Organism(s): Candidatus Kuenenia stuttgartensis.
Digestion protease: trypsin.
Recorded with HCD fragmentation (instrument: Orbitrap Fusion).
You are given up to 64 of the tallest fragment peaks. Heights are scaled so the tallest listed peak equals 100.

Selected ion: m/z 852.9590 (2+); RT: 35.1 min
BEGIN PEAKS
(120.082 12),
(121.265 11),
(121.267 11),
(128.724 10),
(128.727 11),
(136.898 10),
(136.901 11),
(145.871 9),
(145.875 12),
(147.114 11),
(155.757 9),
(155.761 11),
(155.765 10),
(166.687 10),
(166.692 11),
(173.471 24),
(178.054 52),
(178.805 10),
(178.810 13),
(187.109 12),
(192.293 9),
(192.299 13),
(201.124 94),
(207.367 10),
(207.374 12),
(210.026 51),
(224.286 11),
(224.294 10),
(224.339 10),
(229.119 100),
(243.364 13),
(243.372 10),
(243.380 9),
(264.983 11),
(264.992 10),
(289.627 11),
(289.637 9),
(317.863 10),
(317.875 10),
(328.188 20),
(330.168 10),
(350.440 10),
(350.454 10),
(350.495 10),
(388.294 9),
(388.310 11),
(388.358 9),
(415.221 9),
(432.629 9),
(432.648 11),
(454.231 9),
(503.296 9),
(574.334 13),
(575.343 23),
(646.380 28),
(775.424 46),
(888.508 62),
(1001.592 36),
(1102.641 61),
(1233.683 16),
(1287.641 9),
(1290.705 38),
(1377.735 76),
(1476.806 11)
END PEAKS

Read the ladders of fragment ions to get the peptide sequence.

The precursor's neutral mass is 1703.903 Da, given m/z 852.9590 and charge 2+.

Starting from water plus a proton (19.018), the y series reads from the C-terminus:
y1 147.114: +128.096 = K
y ion 575.343: +428.229 = a stretch of undetermined residues
y ion 646.380: +71.037 = A
y ion 775.424: +129.044 = E
y ion 888.508: +113.084 = L/I
y ion 1001.592: +113.084 = L/I
y ion 1102.641: +101.049 = T
y ion 1233.683: +131.042 = M
y ion 1290.705: +57.022 = G
y ion 1377.735: +87.030 = S
y ion 1476.806: +99.071 = V
Between the last y ion and the whole peptide (MH+): 228.10 = perhaps D + L/I, or E + V, or M + P, or N + N (order unknown)

Stepping through the b ions from the N-terminus, beginning from a proton (1.007):
b2 229.119: +228.112 = perhaps D + L/I, or E + V, or M + P (order unknown)
b3 328.188: +99.069 = V
b4 415.221: +87.033 = S

Reading, N- to C-terminus: [228.112]VSGMTLLEA[428.229]K (unresolved stretches are given as masses). Mass does not tell L from I, so L stands for either.

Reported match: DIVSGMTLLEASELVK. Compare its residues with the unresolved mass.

Gap 228.112 -> DI (228.111)
Gap 428.229 -> SELV (428.227)
Its calculated mass is 1703.902 Da, and the precursor gives 1703.903.

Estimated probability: 0.99
What each peak is: 147.114 is y1, 187.109 is int. VS, 201.124 is a2, 229.119 is b2, 328.188 is b3, 330.168 is int. SEL, 415.221 is b4, 454.231 is b5-18, 575.343 is y5, 646.380 is y6, 775.424 is y7, 888.508 is y8, 1001.592 is y9, 1102.641 is y10, 1233.683 is y11, 1290.705 is y12, 1377.735 is y13, 1476.806 is y14